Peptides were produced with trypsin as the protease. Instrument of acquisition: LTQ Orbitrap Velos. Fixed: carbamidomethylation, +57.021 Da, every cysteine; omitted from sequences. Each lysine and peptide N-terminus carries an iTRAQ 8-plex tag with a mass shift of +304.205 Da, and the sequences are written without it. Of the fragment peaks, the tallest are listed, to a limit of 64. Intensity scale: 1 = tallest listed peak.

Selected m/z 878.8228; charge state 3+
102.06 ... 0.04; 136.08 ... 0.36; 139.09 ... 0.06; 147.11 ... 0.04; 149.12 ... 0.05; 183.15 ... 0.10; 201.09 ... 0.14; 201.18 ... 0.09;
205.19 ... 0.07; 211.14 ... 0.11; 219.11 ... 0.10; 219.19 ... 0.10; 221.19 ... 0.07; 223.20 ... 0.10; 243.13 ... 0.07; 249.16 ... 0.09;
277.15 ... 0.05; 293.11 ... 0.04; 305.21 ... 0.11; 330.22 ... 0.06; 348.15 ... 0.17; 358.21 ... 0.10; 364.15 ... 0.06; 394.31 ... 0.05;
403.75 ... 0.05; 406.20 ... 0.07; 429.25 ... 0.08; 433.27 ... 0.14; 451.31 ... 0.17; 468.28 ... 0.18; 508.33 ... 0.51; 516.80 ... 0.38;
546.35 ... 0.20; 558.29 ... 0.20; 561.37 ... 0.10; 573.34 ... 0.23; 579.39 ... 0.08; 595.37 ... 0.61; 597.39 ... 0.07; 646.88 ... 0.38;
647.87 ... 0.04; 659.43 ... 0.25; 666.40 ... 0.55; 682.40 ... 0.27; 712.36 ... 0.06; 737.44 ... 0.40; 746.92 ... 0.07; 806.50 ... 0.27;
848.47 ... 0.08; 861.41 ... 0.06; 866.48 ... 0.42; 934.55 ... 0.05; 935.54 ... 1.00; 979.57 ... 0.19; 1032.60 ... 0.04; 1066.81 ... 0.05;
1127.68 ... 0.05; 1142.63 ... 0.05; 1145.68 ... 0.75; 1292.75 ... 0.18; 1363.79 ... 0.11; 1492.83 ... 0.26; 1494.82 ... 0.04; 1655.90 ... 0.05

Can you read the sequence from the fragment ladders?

With a charge of 3+, the precursor at m/z 878.8228 amounts to 2633.447 Da as a neutral molecule.

We read the y series from the C-terminus, starting from water plus a proton (19.018):
y1 451.31: +432.29 = K(+304.21)
y2 508.33: +57.02 = G
y3 595.37: +87.04 = S
y4 666.40: +71.03 = A
y5 737.44: +71.04 = A
y6 866.48: +129.04 = possibly E
y7 979.57: +113.09 = L/I
y8 1142.63: +163.06 = Y
From the last y ion to the intact peptide (MH+): 1491.82 = a stretch of undetermined residues

Stepping through the b ions from the N-terminus, beginning from a proton (1.007):
b1 433.27: +432.26 = Q with the terminal +304.21
b2 546.35: +113.08 = L/I
b3 659.43: +113.08 = L/I
b4 806.50: +147.07 = F
b5 935.54: +129.04 = E
b6 1032.60: +97.06 = P
b7 1145.68: +113.08 = L/I
b8 1292.75: +147.07 = F
b9 1363.79: +71.04 = A
b10 1492.83: +129.04 = E
b11 1655.90: +163.07 = Y

So far the sequence reads QLLFEPLFAEYL[129.04]AASGK, with masses in place of the unread parts. Any L could be I.

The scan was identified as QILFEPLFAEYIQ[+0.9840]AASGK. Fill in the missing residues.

129.04: Q[+0.9840], 129.043 by calculation
Calculated mass 2633.457 Da; observed 2633.447 Da.

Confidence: 99%
Peaks accounted for: [(451.31, "y1"), (508.33, "y2"), (595.37, "y3"), (666.40, "y4"), (737.44, "y5"), (866.48, "y6"), (979.57, "y7"), (1142.63, "y8"), (433.27, "b1"), (546.35, "b2"), (659.43, "b3"), (806.50, "b4"), (935.54, "b5"), (1032.60, "b6"), (1145.68, "b7"), (1292.75, "b8"), (1363.79, "b9"), (1492.83, "b10"), (1655.90, "b11"), (848.47, "y6-H2O"), (1127.68, "b7-H2O"), (183.15, "int. PL-CO"), (201.09, "int. AE"), (211.14, "int. PL"), (219.11, "int. FA"), (243.13, "int. IQ[+0.9840]"), (249.16, "int. YI-CO"), (277.15, "int. YI"), (293.11, "int. EY"), (348.15, "int. FAE"), (358.21, "int. PLF"), (364.15, "int. AEY"), (406.20, "int. EYI"), (429.25, "int. PLFA"), (558.29, "int. PLFAE"), (102.06, "E immonium"), (136.08, "Y immonium"), (305.21, "whole tag")]